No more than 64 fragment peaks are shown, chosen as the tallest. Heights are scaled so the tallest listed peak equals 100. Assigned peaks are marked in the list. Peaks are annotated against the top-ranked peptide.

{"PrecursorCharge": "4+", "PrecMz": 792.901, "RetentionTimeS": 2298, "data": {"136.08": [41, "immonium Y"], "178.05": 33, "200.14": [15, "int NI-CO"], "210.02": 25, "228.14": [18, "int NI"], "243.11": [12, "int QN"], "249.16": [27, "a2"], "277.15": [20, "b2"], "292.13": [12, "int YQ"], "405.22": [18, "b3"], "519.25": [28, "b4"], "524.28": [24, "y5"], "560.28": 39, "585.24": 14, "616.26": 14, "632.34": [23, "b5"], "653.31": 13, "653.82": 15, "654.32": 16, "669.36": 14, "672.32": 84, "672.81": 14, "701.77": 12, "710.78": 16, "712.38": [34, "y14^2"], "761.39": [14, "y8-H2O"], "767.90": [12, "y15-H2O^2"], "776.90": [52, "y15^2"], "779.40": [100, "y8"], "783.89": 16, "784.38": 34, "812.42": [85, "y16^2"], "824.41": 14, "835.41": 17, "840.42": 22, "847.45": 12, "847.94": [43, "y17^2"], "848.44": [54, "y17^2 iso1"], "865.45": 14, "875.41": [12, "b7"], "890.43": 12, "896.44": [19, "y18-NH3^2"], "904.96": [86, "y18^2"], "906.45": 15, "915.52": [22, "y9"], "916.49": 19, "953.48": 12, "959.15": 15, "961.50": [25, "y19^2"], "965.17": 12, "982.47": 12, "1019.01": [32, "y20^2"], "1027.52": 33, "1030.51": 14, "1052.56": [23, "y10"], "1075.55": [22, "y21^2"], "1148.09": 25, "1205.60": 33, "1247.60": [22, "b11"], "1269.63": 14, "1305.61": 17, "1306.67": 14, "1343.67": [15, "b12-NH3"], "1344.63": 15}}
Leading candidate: IYQNIQDGSLDLNAAESGVQHK[+8.0142]PSAPQGGR[+10.0083] (0.99)
Monoisotopic mass: 3167.5715 Da | Cleavages seen: 17 of 29 | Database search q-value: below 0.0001 | Protein match: Ras-related protein Rab-14 (RAB14, P61106) | Protein positions: 172-201 | Taxon: Homo sapiens | Precursor neutral mass: 3167.575 Da | Order not shown by the fragments: I1-Y2, Q6-D7, G8-S9, S17-Q20, P23-A25, P26-R30

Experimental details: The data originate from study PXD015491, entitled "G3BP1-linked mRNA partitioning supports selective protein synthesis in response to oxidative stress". The biological source of the sample is Homo sapiens. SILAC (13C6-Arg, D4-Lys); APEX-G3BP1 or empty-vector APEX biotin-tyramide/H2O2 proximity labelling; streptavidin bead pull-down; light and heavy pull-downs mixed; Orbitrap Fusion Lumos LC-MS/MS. The sample: strain: PC-3; material: cells; extract: streptavidin pull-down of APEX-biotinylated proteins; silac mix: light empty-vector APEX control and heavy APEX-G3BP1. Cleavage enzyme: trypsin. The instrument was Orbitrap Fusion Lumos, and the fragmentation method was HCD.